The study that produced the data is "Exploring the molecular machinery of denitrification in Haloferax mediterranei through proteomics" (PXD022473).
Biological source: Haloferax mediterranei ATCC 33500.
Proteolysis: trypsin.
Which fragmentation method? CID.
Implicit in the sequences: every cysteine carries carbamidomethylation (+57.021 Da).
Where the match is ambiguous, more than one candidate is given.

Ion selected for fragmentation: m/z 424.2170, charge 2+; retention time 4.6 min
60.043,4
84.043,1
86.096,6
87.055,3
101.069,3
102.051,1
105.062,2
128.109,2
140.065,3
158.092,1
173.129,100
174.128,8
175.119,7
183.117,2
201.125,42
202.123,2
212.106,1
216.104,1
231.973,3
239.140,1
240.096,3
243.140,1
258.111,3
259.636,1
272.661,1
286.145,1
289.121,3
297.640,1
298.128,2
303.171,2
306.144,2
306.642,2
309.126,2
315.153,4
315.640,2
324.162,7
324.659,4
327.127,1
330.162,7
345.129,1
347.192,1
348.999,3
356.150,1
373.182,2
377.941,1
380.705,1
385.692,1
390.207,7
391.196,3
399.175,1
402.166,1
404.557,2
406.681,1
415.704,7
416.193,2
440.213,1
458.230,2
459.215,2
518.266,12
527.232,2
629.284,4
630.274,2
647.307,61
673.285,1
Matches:
1. SIEQSQR (high, 98%)
PTMs: none; Formula: C33H58N12O14; Calculated monoisotopic mass: 846.4195 Da; Error: -0.1 ppm; Explained intensity: 75%; Backbone bonds with an ion: 5 of 6; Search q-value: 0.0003; Organism: Haloferax mediterranei; Precursor neutral mass: 846.419 Da; Order not shown by the fragments: S5-Q6
Identified fragments:
imm(E-H2O): 84.043
imm(L/I): 86.096
imm(Q): 101.069
y(1)-NH3: 158.092
a(2): 173.129
y(1): 175.119
b(2): 201.125
y(4)^2+: 259.636
y(5)-H2O^2+: 315.153
y(5)-NH3^2+: 315.640
y(5)^2+: 324.162
b(3): 330.162
y(3)-NH3: 373.182
y(6)^2+: 380.705
y(3): 390.207
parent-NH3^2+: 415.704
b(4)-H2O: 440.213
b(4): 458.230
y(4): 518.266
y(5)-NH3: 630.274
y(5): 647.307